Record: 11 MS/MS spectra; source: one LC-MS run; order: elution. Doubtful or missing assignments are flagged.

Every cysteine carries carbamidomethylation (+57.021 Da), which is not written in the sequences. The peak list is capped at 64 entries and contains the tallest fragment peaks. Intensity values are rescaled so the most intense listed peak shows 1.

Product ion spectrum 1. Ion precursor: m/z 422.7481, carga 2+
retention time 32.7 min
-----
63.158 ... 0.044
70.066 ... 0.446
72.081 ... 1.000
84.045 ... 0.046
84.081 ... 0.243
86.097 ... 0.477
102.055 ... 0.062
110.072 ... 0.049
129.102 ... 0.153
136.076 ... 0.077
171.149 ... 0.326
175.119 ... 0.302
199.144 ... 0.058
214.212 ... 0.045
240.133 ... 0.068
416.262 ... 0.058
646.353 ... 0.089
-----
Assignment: VVTELAGR
Certainty: good, 90%
Chemical formula: C36H65N11O12
Intensity explained: 68%
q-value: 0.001
Peak identities: 72.081: imm. V | 84.045: imm. E-H2O | 86.097: imm. L/I | 102.055: imm. E | 171.149: a2 | 175.119: y1 | 199.144: b2 | 416.262: y4 | 646.353: y6

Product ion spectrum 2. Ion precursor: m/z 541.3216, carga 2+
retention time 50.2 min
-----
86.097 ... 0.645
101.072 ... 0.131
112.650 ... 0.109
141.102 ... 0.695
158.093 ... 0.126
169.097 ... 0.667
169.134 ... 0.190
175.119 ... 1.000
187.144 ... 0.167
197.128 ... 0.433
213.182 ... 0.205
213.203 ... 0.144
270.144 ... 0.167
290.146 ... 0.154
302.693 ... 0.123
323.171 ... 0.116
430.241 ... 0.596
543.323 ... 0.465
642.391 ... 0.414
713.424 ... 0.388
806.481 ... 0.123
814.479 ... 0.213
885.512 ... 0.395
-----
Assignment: VPATAVLPGTR
Certainty: firm, 99%
Chemical formula: C48H84N14O14
Intensity explained: 85%
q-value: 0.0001
Peak identities: 86.097: imm. L/I | 141.102: PA-CO internal | 158.093: y1-NH3 | 169.097: PA internal | 169.134: a2 | 175.119: y1 | 197.128: b2 | 270.144: PAT internal | 430.241: y4 | 543.323: y5 | 642.391: y6 | 713.424: y7 | 806.481: b9 | 814.479: y8 | 885.512: y9

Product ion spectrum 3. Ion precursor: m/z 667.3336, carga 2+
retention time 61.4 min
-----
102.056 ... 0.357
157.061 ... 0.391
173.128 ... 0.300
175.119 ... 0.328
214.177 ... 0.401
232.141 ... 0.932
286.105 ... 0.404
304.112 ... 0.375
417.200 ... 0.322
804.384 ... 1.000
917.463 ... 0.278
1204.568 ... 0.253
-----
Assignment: SSELISEAVADGR
Certainty: good, 90%
Chemical formula: C54H92N16O23
Intensity explained: 82%
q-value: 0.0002
Peak identities: 102.056: imm. E | 157.061: b2-H2O | 175.119: y1 | 232.141: y2 | 286.105: b3-H2O | 304.112: b3 | 417.200: b4 | 804.384: y8 | 917.463: y9

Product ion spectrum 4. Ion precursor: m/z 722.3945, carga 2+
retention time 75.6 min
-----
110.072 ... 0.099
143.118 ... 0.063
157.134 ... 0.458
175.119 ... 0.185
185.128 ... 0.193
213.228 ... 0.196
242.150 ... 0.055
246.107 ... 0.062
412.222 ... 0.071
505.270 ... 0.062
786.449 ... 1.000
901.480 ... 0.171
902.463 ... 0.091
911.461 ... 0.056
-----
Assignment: ALSGTLDPLASGVSR
Certainty: good, 90%
Chemical formula: C61H106N18O22
Intensity explained: 80%
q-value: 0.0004
Peak identities: 157.134: a2 | 175.119: y1 | 185.128: b2 | 246.107: SGT internal | 412.222: b5-H2O | 505.270: y5 | 786.449: y8 | 901.480: y9

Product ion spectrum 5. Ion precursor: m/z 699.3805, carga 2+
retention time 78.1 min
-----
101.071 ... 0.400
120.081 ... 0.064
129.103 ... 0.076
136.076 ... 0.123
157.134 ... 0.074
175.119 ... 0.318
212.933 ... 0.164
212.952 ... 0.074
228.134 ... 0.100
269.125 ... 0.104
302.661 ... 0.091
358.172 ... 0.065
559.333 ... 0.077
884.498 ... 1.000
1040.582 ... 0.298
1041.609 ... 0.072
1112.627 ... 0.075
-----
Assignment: ASQAGVPVEVWVR
Certainty: good, 90%
Chemical formula: C63H100N18O18
Intensity explained: 74%
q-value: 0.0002
Peak identities: 101.071: imm. Q | 175.119: y1 | 228.134: AGV internal | 269.125: b3-H2O | 358.172: b4 | 559.333: y4 | 884.498: y7 | 1040.582: y9

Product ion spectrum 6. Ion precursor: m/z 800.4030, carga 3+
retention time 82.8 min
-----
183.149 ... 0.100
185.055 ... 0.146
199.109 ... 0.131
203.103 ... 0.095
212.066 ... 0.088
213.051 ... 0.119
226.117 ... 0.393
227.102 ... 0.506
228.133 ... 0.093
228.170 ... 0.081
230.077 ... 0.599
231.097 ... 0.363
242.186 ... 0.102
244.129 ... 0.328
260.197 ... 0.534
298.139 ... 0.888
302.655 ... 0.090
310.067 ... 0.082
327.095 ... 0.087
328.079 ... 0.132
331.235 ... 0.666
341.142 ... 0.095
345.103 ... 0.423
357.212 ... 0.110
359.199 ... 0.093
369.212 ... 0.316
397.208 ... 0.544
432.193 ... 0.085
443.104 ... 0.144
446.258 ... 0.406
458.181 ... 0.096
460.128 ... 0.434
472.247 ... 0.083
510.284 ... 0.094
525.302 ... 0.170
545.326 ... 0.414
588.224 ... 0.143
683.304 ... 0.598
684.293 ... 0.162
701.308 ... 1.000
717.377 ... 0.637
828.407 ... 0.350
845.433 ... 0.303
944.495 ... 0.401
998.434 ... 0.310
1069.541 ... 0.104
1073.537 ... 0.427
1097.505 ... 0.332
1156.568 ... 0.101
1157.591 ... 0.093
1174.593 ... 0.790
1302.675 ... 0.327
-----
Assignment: DNDDKLPEAVKTEVQGDVDALK
Certainty: firm, 99%
Chemical formula: C101H167N27O40
Intensity explained: 88%
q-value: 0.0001
Peak identities: 199.109: PE-CO internal | 203.103: TE-CO internal | 212.066: b2-H2O | 213.051: b2-NH3 | 227.102: PE internal | 228.133: VQ internal | 228.170: VK internal | 230.077: b2 | 231.097: TE internal | 242.186: y2-H2O | 244.129: DK internal | 260.197: y2 | 298.139: PEA internal | 327.095: b3-H2O | 328.079: b3-NH3 | 331.235: y3 | 345.103: b3 | 357.212: DKL internal | 397.208: PEAV internal | 443.104: b4-NH3 | 446.258: y4 | 460.128: b4 | 525.302: PEAVK internal | 545.326: y5 | 588.224: b5 | 683.304: b6-H2O | 684.293: b6-NH3 | 701.308: b6 | 717.377: y7 | 828.407: y8-NH3 | 845.433: y8 | 944.495: y9 | 998.434: b9 | 1073.537: y10 | 1097.505: b10 | 1156.568: y11-H2O | 1174.593: y11 | 1302.675: y12

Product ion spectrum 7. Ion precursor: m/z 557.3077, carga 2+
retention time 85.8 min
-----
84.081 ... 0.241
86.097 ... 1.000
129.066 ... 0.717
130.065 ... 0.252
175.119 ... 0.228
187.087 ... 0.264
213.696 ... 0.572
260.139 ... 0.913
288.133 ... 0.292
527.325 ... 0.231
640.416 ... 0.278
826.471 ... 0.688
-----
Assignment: TWADLAPLAR
Certainty: good, 90%
Chemical formula: C51H80N14O14
Intensity explained: 64%
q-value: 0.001
Peak identities: 86.097: imm. L/I | 175.119: y1 | 260.139: a2 | 288.133: b2 | 527.325: y5 | 640.416: y6 | 826.471: y8

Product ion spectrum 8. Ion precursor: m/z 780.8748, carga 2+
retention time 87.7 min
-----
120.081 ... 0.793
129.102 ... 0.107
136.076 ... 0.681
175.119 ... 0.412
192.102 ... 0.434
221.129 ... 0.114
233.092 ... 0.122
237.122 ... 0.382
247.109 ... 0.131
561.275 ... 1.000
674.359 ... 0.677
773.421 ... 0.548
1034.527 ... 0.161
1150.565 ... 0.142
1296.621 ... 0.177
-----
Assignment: YTFDNFVIGQSNR
Certainty: firm, 99%
Chemical formula: C70H101N19O22
Intensity explained: 84%
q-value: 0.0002
Peak identities: 120.081: imm. F | 136.076: imm. Y | 175.119: y1 | 237.122: a2 | 247.109: b2-H2O | 561.275: y5 | 674.359: y6 | 773.421: y7 | 1034.527: y9 | 1296.621: y11

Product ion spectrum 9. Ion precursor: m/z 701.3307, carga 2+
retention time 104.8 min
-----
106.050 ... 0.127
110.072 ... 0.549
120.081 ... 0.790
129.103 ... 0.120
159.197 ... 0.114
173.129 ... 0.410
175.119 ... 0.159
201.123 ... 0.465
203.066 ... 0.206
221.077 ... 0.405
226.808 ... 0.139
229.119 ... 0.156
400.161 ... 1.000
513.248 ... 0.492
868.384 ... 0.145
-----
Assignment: DFHLPEELSLDS
Certainty: good, 90%
Chemical formula: C62H92N14O23
Intensity explained: 90%
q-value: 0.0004
Peak identities: 106.050: y1 | 110.072: imm. H | 120.081: imm. F | 173.129: LS-CO internal | 201.123: LS internal | 203.066: y2-H2O | 221.077: y2 | 229.119: LD internal | 400.161: b3 | 513.248: b4 | 868.384: b7

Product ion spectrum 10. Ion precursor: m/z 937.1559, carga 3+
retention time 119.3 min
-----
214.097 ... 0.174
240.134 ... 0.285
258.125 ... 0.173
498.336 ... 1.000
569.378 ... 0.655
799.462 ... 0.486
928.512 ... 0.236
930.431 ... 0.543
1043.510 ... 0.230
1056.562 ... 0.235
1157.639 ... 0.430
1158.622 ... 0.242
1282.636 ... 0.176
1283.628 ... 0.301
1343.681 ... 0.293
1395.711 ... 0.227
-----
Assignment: GEVFRPEDLPAAIAWTQETEAPLLR
Certainty: good, 90%
Chemical formula: C127H197N33O39
Intensity explained: 84%
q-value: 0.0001
Peak identities: 240.134: PAA internal | 498.336: y4 | 569.378: y5 | 799.462: y7 | 928.512: y8 | 930.431: b8 | 1043.510: b9 | 1056.562: y9 | 1157.639: y10 | 1282.636: b12 | 1343.681: y11 | 1395.711: b13

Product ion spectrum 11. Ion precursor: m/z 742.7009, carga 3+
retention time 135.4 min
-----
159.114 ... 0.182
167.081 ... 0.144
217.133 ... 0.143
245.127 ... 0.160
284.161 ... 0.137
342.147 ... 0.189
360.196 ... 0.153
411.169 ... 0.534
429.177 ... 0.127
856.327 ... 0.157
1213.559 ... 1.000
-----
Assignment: (pyro)-QMVSVATSLIPFLEHDDANR
Certainty: tentative, 60%
Peak identities: 217.133: PF-CO internal | 245.127: PF internal | 342.147: b3 | 360.196: y3 | 411.169: b4-H2O | 429.177: b4 | 1213.559: y10

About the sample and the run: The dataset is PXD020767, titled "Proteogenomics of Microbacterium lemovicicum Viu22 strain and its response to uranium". Sampled organism(s): Microbacterium sp. LEw-1055. Recorded for this sample: strain: Viu22. Proteolytic enzyme: trypsin. These spectra were measured on Q Exactive HF.